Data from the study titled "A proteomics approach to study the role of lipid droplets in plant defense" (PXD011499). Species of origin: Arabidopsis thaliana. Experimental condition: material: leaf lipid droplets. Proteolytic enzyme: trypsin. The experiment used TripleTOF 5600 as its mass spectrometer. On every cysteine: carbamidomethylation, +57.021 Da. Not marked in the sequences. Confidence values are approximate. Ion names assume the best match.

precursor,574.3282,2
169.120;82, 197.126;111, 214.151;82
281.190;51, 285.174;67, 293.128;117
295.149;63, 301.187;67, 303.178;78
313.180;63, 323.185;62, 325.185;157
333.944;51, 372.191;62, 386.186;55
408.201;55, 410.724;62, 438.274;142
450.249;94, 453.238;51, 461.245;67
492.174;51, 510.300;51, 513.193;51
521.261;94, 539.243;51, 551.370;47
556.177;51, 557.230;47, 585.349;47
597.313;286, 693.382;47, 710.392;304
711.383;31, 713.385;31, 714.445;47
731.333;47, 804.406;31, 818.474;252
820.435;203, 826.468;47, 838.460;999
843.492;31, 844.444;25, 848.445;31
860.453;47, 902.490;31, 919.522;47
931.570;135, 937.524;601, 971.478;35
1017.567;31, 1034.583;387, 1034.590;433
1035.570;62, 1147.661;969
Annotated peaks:
ion	m/z
y2	303.18
b4	438.27
y3	450.25
y4	597.31
y5-NH3	693.38
y5	710.39
y6	838.46
y7	937.52
y8-NH3	1017.57
y8	1034.58
p	1147.66
Ranking:
1) IPVQLFFQR, 99%
Modified residues: none; Mass error: -11.4 ppm; Bonds covered: 7 of 8; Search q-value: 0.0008; Residues the ladder does not order: Q8-R9